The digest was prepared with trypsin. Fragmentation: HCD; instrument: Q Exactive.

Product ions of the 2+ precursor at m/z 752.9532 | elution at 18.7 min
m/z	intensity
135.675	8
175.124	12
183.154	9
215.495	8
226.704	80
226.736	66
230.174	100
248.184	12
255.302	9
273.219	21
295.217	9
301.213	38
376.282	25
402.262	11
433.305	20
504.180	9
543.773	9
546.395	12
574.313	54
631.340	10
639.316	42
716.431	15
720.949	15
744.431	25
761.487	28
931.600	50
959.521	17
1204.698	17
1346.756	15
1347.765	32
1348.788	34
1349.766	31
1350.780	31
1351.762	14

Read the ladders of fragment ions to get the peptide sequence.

The 2+ precursor at m/z 752.9532 corresponds to a neutral mass of 1503.892 Da.

y ladder, starting at 19.018 for water plus a proton, read from the C-terminus:
y1 376.282: +357.264 = K(+229.16)
y2 433.305: +57.023 = G
y3 546.395: +113.090 = L/I
y5 761.487: +215.092 = a gap, perhaps N + T, or Q + S
y7 931.600: +170.113 = a gap, perhaps A + V, or G + L/I
y? 1204.698: +273.098 = a gap, perhaps C(+57.02) + L/I, or S + W
The gap from the last y ion to the whole peptide (MH+) is 300.20, which corresponds to A with the terminal +229.16

The b series goes from the N-terminus, and its starting value is a proton (1.007):
b1 301.213: +300.206 = A with the terminal +229.16
b2 402.262: +101.049 = T
b4 574.313: +172.051 = a gap, perhaps D + G
b5 631.340: +57.027 = G
b6 744.431: +113.091 = L/I
b8 959.521: +215.090 = a gap, perhaps N + T, or Q + S
From the last b ion up to MH+ less water: 527.37 = a gap of unknown composition

That gives (+229.16)-AT[172.051 Da]GL[215.090 Da]LGK(+229.16); these steps do not settle the rest. L is written for L/I.

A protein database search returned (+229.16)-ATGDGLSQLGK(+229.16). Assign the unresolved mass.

- GD: calculated 172.048, observed 172.051
- SQ: calculated 215.091, observed 215.090
Peptide mass: 1503.866 Da (calculated).

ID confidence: confident
Fragment assignments: 230.174 = whole tag, 574.313 = b4+, 931.600 = y7+, 301.213 = b1+, 761.487 = y5+, 376.282 = y1+, 744.431 = b6+, 273.219 = a1+, 433.305 = y2+, 959.521 = b8+, 1204.698 = y10+, 716.431 = a6+, 546.395 = y3+, 402.262 = b2+, 631.340 = b5+